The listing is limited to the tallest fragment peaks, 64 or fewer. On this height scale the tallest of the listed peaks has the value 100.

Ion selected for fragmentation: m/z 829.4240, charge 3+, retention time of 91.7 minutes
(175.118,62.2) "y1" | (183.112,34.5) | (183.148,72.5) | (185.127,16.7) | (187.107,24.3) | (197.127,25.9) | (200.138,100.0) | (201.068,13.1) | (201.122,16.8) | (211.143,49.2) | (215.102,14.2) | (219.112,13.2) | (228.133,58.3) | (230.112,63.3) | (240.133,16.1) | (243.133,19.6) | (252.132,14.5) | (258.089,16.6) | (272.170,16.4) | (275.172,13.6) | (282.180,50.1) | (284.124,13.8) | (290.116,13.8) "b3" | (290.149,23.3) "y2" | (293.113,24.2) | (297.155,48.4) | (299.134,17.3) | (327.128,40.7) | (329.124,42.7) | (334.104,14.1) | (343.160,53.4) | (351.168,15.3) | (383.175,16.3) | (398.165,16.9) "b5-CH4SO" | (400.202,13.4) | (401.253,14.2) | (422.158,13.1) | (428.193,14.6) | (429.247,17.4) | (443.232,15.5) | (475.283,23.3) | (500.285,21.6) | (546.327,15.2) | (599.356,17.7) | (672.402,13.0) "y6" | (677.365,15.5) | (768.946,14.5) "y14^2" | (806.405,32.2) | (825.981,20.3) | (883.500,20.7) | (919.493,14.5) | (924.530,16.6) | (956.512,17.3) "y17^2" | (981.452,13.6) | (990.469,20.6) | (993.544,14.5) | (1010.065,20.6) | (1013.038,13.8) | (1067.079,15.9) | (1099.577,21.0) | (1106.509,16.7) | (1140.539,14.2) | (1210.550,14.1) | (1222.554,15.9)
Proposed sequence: AAM(+15.99)DGLM(+15.99)DLGRPAEIQLAVLVDR
Reliability: strong
Molecular formula: C105H180N30O35S2 | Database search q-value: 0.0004 | Source protein: Bifunctional protein PyrR (pyrR, A0A0K2GFJ4) | Neutral mass: 2485.250 Da | Residues whose order the peaks leave open: A1-M3, D4-L6, M7-L9, G10-L17, A18-V21
Likely interfering peptide: IAYEEMLEMASLGAK, charge 2, m/z 828.40; its peaks: b2 = 185.127 | y3 = 275.172 | y5 = 475.283 | y6 = 546.327 | y7 = 677.365 | y8 = 806.405 | y9 = 919.493

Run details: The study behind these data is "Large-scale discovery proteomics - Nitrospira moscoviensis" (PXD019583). The sample material stems from Nitrospira moscoviensis. Sample details: run type: fraction series; strain: M-1; genome: NZ_CP011801.1; material: cells; medium: NOB mineral salts medium with nitrite; setting: membrane bioreactor, steady state; extract: soluble protein fraction, high pH reversed-phase fractionated; fraction: high pH fraction 6. Proteolytic enzyme: trypsin. Spectra from Q Exactive.